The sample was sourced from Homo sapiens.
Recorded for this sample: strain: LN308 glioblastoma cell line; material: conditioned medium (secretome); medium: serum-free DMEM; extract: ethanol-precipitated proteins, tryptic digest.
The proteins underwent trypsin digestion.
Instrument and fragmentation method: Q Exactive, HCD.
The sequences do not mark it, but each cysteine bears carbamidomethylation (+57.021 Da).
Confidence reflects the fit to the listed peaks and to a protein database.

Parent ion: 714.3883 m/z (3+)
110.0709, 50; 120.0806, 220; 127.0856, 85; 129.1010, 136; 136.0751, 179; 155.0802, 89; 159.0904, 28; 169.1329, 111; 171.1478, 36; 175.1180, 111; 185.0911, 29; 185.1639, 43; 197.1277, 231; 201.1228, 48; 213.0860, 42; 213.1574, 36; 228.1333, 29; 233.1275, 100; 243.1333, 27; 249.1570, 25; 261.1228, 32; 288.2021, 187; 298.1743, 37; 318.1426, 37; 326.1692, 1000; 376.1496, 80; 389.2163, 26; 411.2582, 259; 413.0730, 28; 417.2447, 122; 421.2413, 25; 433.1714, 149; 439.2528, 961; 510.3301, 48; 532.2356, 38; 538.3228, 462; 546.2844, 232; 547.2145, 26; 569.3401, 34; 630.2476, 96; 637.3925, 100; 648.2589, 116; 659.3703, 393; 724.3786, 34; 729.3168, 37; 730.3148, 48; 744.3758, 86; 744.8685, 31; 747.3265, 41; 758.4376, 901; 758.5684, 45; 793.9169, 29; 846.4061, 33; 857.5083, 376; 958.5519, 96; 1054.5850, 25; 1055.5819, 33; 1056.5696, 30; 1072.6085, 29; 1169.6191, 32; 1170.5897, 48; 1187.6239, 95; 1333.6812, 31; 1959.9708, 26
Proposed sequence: [Delta:H(2)C(2)]-LGELVVGPYDNTVVLEELR
Posterior probability: 90%
Modifications: an acetaldehyde adduct on the N-terminus | Monoisotopic mass: 2140.1416 Da | Error: +0.7 ppm | Cleavages seen: 16 of 18 | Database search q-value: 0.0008 | Source protein: Collagen alpha-1(XII) chain (COL12A1, Q99715) | Location: 1130-1148 | Organism: Homo sapiens
Matched peaks:
mz,ion
175.1180,y1
288.2021,y2
417.2447,y3
546.2844,y4
659.3703,y5
758.4376,y6
857.5083,y7
958.5519,y8
1072.6085,y9
1187.6239,y10
724.3786,y12^2+
197.1277,b2
326.1692,b3
439.2528,b4
538.3228,b5
637.3925,b6
1054.5850,y9-H2O
1055.5819,y9-NH3
1169.6191,y10-H2O
1170.5897,y10-NH3
744.3758,y13-NH3^2+
421.2413,b4-H2O
169.1329,a2
298.1743,a3
411.2582,a4
510.3301,a5
127.0856,int(GP-CO)
155.0802,int(GP)
185.1639,int(LV-CO)
201.1228,int(TV)
213.1574,int(LV)
233.1275,int(PY-CO)
243.1333,int(EL)
261.1228,int(PY)
318.1426,int(GPY)
376.1496,int(PYD)
433.1714,int(GPYD)
136.0751,imm. Y